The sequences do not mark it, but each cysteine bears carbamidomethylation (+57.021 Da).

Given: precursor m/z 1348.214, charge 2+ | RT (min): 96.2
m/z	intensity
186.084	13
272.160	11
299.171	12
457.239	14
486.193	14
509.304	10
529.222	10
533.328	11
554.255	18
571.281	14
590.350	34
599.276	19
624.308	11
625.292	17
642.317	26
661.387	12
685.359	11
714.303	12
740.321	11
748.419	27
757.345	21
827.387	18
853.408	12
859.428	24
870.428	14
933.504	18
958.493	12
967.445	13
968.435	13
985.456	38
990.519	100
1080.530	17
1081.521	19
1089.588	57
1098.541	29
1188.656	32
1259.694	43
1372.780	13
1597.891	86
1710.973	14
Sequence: SAIGQNADLDLPQIAVVGGQSAGKSSVL, probability 99%
Modified residues: none
Theoretical neutral mass: 2694.4188 Da
Cleavages seen: 18 of 27
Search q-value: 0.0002
Taxon: Homo sapiens
Neutral mass: 2694.413 Da
Order not shown by the fragments: S1-I3, G4-Q5, P12-Q13, G19-Q20, K24-L28
Annotation:
272.160 b3
299.171 int(IGQ)
457.239 b5
509.304 int(PQIAV)
533.328 y5
554.255 b6-NH3
571.281 b6
590.350 y6
624.308 b7-H2O
625.292 b7-NH3
642.317 b7
661.387 y7
740.321 b8-NH3
748.419 y8
757.345 b8
853.408 b9-NH3
870.428 b9
933.504 y10
967.445 b10-H2O
968.435 b10-NH3
985.456 b10
990.519 y11
1080.530 b11-H2O
1081.521 b11-NH3
1089.588 y12
1098.541 b11
1188.656 y13
1259.694 y14
1372.780 y15
1597.891 y17
1710.973 y18

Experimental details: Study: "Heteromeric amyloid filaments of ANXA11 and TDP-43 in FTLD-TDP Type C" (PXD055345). This sample is of Homo sapiens origin. Recorded for this sample: material: prefrontal cortex, sarkosyl-insoluble filament extract; clinical group: FTLD-TDP type C; extract: sarkosyl-insoluble, chymotrypsin digest; fraction: 1. The proteins had been digested by chymotrypsin. Precursors were fragmented using HCD; instrument: Q Exactive Plus.